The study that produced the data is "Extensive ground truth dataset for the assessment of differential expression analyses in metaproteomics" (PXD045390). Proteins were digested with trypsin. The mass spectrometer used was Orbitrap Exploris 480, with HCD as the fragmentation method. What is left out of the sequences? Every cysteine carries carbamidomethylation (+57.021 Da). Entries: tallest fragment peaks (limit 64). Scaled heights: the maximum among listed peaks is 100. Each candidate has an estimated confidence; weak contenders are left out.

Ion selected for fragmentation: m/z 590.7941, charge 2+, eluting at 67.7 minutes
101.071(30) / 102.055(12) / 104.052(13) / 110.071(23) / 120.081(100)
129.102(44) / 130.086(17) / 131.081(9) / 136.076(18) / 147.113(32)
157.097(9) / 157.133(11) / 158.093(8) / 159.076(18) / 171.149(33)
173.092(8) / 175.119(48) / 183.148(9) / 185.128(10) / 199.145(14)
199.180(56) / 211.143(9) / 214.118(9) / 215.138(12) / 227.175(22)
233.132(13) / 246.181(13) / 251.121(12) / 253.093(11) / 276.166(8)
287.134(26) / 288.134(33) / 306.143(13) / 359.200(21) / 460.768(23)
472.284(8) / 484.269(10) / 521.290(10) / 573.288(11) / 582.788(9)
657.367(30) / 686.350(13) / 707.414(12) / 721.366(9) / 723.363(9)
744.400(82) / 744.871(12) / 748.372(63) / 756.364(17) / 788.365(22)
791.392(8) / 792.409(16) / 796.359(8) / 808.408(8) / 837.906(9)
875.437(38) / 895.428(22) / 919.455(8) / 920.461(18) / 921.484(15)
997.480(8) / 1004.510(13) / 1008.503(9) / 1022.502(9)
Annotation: 120.081: Imm-F, 744.400: y7, 175.119: y1, 875.437: y8, 288.134: b3-H2O, 101.071: Imm-Q, 657.367: y6, 359.200: y3, 159.076: b2, 1004.510: y9-H2O, 104.052: Imm-M, 306.143: b3, 1022.502: y9, 131.081: a2, 158.093: y1-NH3, 472.284: y4
ID: ASFMSGQLPSR
Confidence: near certain, 99%
Chemical formula: C50H81N15O16S
Mass error: +2.5 ppm
Observed mass: 1179.574 Da
Order not shown by the fragments: A1-S2, G6-Q7, P9-S10